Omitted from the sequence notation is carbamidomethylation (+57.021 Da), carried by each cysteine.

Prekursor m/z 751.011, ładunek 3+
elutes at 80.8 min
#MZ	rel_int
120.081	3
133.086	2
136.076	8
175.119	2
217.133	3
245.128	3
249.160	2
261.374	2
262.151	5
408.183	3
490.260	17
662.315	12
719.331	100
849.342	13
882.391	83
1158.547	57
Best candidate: ADFEATDVPFYLYGGDVESR
Certainty: 0.90
Mods: none | Chemical formula: C102H143N23O35 | Calculated mass: 2250.0117 Da | Intensity explained: 92%
Fragment assignments: 120.081 F immonium, 136.076 Y immonium, 175.119 y1, 245.128 y2-NH3, 262.151 y2, 490.260 y4, 662.315 y6, 719.331 y7, 882.391 y8, 1158.547 y10

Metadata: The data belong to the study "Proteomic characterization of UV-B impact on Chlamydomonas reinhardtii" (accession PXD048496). The sample is from Chlamydomonas reinhardtii. Sample details: material: cells, membrane-enriched pellet; treatment: UV-B; time: 16 h; medium: High Salt Medium. The protease here was trypsin. The instrument used was Q Exactive HF.